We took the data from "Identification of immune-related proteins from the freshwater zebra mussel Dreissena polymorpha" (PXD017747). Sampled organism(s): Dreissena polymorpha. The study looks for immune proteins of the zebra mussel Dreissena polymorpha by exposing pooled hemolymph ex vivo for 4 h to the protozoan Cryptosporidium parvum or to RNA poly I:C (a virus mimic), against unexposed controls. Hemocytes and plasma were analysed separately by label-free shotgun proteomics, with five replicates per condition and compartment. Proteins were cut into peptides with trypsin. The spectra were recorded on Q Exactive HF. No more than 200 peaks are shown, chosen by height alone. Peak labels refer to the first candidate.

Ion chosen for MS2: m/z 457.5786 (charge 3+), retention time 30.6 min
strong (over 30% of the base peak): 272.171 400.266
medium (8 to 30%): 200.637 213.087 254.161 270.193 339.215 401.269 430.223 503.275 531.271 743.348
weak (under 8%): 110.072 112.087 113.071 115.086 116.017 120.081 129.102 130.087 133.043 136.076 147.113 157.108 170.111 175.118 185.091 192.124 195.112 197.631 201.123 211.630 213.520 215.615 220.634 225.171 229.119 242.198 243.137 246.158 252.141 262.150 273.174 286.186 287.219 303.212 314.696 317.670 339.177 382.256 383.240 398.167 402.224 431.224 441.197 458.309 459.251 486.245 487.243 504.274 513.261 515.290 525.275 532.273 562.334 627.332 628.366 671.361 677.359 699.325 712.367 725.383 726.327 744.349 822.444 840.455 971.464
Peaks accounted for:
112.087  R-NH3 immonium
129.102  y1-H2O
130.087  y1-NH3
133.043  C(cam) immonium
147.113  y1
185.091  int PD-CO
192.124  y3-NH3^2
200.637  y3^2
201.123  int DI-CO
213.087  int PD
215.615  b3^2
229.119  int DI
242.198  a2
254.161  int PR
270.193  b2
286.186  y2-NH3
303.212  y2
314.696  y5^2
382.256  y3-H2O
383.240  y3-NH3
400.266  y3
401.269  y3 M+1
402.224  a3
430.223  b3
431.224  b3 M+1
441.197  int PDID
503.275  a4
504.274  a4 M+1
513.261  b4-H2O
515.290  y4
531.271  b4
532.273  b4 M+1
725.383  y6-H2O
726.327  b6-NH3
743.348  b6
744.349  b6 M+1
822.444  y7-H2O
840.455  y7
971.464  b8
Leading candidate: RIC(cam)TPDIDPRK [secure, 99%]
Modified residues: carbamidomethylation on C3 | Chemical formula: C57H99N19O18S | Error: +0.3 ppm | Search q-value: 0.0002 | Protein: Reelin (DPMN_004902, A0A9D4RW06) | Residues: 571-581 | Protein's organism: Dreissena polymorpha | Stretches of unproven order: R1-I2, P5-D6